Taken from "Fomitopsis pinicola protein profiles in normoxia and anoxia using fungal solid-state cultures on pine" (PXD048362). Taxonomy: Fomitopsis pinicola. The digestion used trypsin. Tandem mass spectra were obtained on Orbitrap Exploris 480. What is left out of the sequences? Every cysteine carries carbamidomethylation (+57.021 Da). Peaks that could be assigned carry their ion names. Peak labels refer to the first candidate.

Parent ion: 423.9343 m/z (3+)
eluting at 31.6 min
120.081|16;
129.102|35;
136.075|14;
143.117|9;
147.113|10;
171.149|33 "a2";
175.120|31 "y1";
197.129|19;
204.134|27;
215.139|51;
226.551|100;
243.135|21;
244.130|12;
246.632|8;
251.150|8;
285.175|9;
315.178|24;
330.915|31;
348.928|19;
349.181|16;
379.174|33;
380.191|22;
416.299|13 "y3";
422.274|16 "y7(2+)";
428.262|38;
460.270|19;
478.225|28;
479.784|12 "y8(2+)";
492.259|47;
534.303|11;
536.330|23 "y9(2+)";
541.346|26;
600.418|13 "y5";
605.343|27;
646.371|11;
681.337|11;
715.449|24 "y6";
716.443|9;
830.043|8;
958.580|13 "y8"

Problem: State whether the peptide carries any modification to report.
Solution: No, none to report.

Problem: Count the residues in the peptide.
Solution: The peptide is 11 residues long.

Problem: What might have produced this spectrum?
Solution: VVLDKDALLKR
Certainty: secure
Probably mixed in: LHEIMGIESSR, charge 3, m/z 424.55; its peaks: b2 251.150, y3 349.181, b3 380.191, y4 478.225, b6 681.337